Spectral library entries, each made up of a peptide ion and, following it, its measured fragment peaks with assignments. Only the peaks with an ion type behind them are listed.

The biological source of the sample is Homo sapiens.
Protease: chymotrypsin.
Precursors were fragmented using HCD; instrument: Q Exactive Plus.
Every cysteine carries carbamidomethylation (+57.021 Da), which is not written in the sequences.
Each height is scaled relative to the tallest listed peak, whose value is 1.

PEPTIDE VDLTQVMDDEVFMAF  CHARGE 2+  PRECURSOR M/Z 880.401
1) 101.0712,"0.03" (imm. Q)
2) 102.0552,"0.04" (imm. E)
3) 104.0531,"0.37" (imm. M)
4) 120.0808,"1.00" (imm. F)
5) 166.0859,"0.29" (y1)
6) 175.0896,"0.08" (int. MA-CO)
7) 187.1082,"0.03" (a2)
8) 201.1236,"0.06" (int. DL-CO)
9) 203.0847,"0.13" (int. MA)
10) 212.1029,"0.05" (int. TQ-H2O)
11) 215.1033,"0.06" (b2)
12) 219.0794,"0.04" (int. MD-CO)
13) 229.1173,"0.03" (int. DL)
14) 230.1128,"0.04" (int. TQ)
15) 237.1229,"0.23" (y2)
16) 247.0737,"0.03" (int. MD)
17) 251.1216,"0.09" (int. FM-CO)
18) 279.1161,"0.09" (int. FM)
19) 311.1709,"0.16" (int. TQV-H2O)
20) 328.1857,"0.05" (b3)
21) 329.1826,"0.03" (int. TQV)
22) 344.1450,"0.04" (int. DEV)
23) 350.1546,"0.05" (y3-H2O)
24) 360.1007,"0.03" (int. DDE)
25) 368.1637,"0.03" (y3)
26) 411.2243,"0.04" (b4-H2O)
27) 429.2337,"0.05" (b4)
28) 459.1720,"0.03" (int. DDEV)
29) 491.1418,"0.03" (int. MDDE)
30) 539.2748,"0.06" (b5-H2O)
31) 557.2927,"0.14" (b5)
32) 656.3644,"0.13" (b6)
33) 787.3910,"0.03" (b7)
34) 902.4354,"0.04" (b8)
35) 1017.4479,"0.04" (b9)
36) 1128.4789,"0.05" (b10-H2O)
37) 1146.4941,"0.23" (b10)
38) 1227.5620,"0.06" (b11-H2O)
39) 1228.5348,"0.04" (b11-NH3)
40) 1245.5747,"0.16" (b11)
ID confidence: 99%

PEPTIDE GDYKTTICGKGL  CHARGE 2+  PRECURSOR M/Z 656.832
1) 132.1021,"0.09" (y1)
2) 133.0434,"0.12" (imm. C(cam))
3) 136.0757,"1.00" (imm. Y)
4) 173.0557,"0.08" (b2)
5) 186.1237,"0.80" (int. GK)
6) 189.1231,"0.21" (y2)
7) 218.0588,"0.11" (int. CG)
8) 243.1450,"0.04" (int. GKG)
9) 274.1207,"0.08" (int. IC)
10) 292.1653,"0.45" (int. YK)
11) 317.2178,"0.25" (y3)
12) 336.1163,"0.08" (b3)
13) 346.1538,"0.63" (int. CGK)
14) 374.2399,"0.37" (y4)
15) 393.2097,"0.06" (int. YKT)
16) 403.1741,"0.06" (int. CGKG)
17) 446.2057,"0.16" (b4-H2O)
18) 464.2086,"0.09" (b4)
19) 476.2130,"0.10" (int. TTIC)
20) 489.2753,"0.27" (y9²⁺)
21) 534.2699,"0.57" (y5)
22) 561.8007,"0.16" (y10-H2O²⁺)
23) 565.2639,"0.21" (b5)
24) 570.8075,"0.61" (y10²⁺)
25) 582.2801,"0.16" (b11-H2O²⁺)
26) 591.2816,"0.21" (b11²⁺)
27) 628.3193,"0.05" (y11²⁺)
28) 647.3598,"0.20" (y6)
29) 647.8264,"0.19" (p-H2O²⁺)
30) 648.3255,"0.20" (p-NH3²⁺)
31) 666.3008,"0.10" (b6)
32) 748.4036,"0.40" (y7)
33) 751.3922,"0.06" (a7)
34) 761.3835,"0.14" (b7-H2O)
35) 779.3998,"0.21" (b7)
36) 831.4398,"0.12" (y8-H2O)
37) 849.4490,"0.86" (y8)
38) 939.4226,"0.13" (b8)
39) 977.5356,"0.18" (y9)
40) 996.4439,"0.13" (b9)
ID confidence: 99%

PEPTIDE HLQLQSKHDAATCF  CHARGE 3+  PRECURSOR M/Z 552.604
1) 101.0713,"0.12" (imm. Q)
2) 110.0714,"0.97" (imm. H)
3) 120.0809,"1.00" (imm. F)
4) 133.0429,"0.47" (imm. C(cam))
5) 166.0860,"0.72" (y1)
6) 223.1551,"0.47" (a2)
7) 242.1494,"0.07" (int. LQ)
8) 251.1499,"0.69" (b2)
9) 253.0932,"0.05" (int. HD)
10) 262.0854,"0.09" (int. TC)
11) 308.1050,"0.13" (y2-H2O)
12) 326.1157,"0.35" (y2)
13) 361.1986,"0.17" (b3-H2O)
14) 379.2084,"0.12" (b3)
15) 492.2901,"0.10" (b4)
16) 544.2823,"0.17" (b9²⁺)
17) 570.7936,"0.06" (b10-H2O²⁺)
18) 579.8014,"0.12" (b10²⁺)
19) 615.3206,"0.28" (b11²⁺)
20) 620.3444,"0.08" (b5)
21) 656.8397,"0.25" (b12-H2O²⁺)
22) 665.8464,"0.26" (b12²⁺)
23) 689.3643,"0.05" (b6-H2O)
24) 690.3469,"0.08" (b6-NH3)
25) 707.3869,"0.09" (b6)
26) 745.8591,"0.07" (b13²⁺)
ID confidence: 99%

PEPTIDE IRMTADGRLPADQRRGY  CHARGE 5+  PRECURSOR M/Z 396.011
1) 101.0714,"0.04" (imm. Q)
2) 104.0531,"0.22" (imm. M)
3) 112.0872,"0.02" (imm. R-NH3)
4) 136.0755,"0.09" (imm. Y)
5) 182.0806,"0.02" (y1)
6) 201.1213,"0.03" (b3²⁺)
7) 211.1438,"0.02" (int. LP)
8) 242.6373,"0.03" (b4-H2O²⁺)
9) 251.6445,"0.03" (b4²⁺)
10) 253.1652,"0.27" (b2-NH3)
11) 270.1918,"0.20" (b2)
12) 331.6753,"0.05" (y5-NH3²⁺)
13) 340.1846,"1.00" (y5²⁺)
14) 373.2380,"0.03" (a3)
15) 401.2328,"0.07" (b3)
16) 430.2322,"0.35" (y11³⁺)
17) 442.2353,"0.03" (b8-H2O²⁺)
18) 451.2381,"0.03" (b8²⁺)
19) 468.5748,"0.34" (y12³⁺)
20) 474.2860,"0.02" (a4)
21) 481.7428,"0.07" (y8²⁺)
22) 484.2709,"0.05" (b4-H2O)
23) 492.2535,"0.24" (y13³⁺)
24) 498.7761,"0.02" (b9-H2O²⁺)
25) 502.2792,"0.09" (b4)
26) 507.7784,"0.02" (b9²⁺)
27) 525.9357,"0.13" (y14³⁺)
28) 538.2796,"0.04" (y9²⁺)
29) 569.6165,"0.03" (y15³⁺)
30) 636.3328,"0.04" (y11-NH3²⁺)
31) 662.3344,"0.03" (y5-NH3)
32) 693.8467,"0.03" (y12-NH3²⁺)
ID confidence: 99%

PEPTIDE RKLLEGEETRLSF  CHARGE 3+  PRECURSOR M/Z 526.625
1) 102.0550,"0.42" (imm. E)
2) 120.0806,"0.92" (imm. F)
3) 166.0857,"0.92" (y1)
4) 190.6427,"0.18" (b3-H2O²⁺)
5) 253.1171,"0.30" (y2)
6) 256.1894,"0.19" (b4²⁺)
7) 483.3766,"0.18" (a4)
8) 511.3688,"0.30" (b4)
9) 520.6191,"0.59" (p-H2O³⁺)
10) 522.3000,"0.24" (y4)
11) 598.3236,"0.14" (b10-NH3²⁺)
12) 606.8355,"0.16" (b10²⁺)
13) 623.3500,"0.71" (y5)
14) 640.4103,"0.50" (b5)
15) 697.4292,"0.22" (b6)
16) 697.8802,"0.20" (b12-H2O²⁺)
17) 706.8997,"0.20" (b12²⁺)
18) 752.3939,"0.87" (y6)
19) 826.4752,"0.18" (b7)
20) 881.4293,"0.38" (y7)
21) 938.4551,"1.00" (y8)
22) 1067.4882,"0.19" (y9)
ID confidence: 99%

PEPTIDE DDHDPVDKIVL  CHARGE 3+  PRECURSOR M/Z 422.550
1) 110.0714,"0.31" (imm. H)
2) 132.1017,"1.00" (y1)
3) 213.1588,"0.12" (y2-H2O)
4) 231.1691,"0.07" (y2)
5) 242.0768,"0.11" (b4²⁺)
6) 341.2525,"0.05" (int. KIV)
7) 343.1971,"0.08" (int. VDK)
8) 350.1093,"0.11" (b3-H2O)
9) 357.2129,"0.30" (int. DKI)
10) 368.1189,"0.14" (b3)
11) 452.6890,"0.04" (b8-H2O²⁺)
12) 456.2810,"0.28" (int. VDKI)
13) 465.1342,"0.20" (b4-H2O)
14) 483.1457,"0.93" (b4)
15) 509.2328,"0.14" (b9-H2O²⁺)
16) 518.2379,"0.11" (b9²⁺)
17) 580.1989,"0.50" (b5)
18) 587.3743,"0.28" (y5)
19) 652.4011,"0.05" (int. PVDKIV)
20) 679.2607,"0.12" (b6)
21) 794.2962,"0.12" (b7)
22) 922.3800,"0.11" (b8)
ID confidence: 98%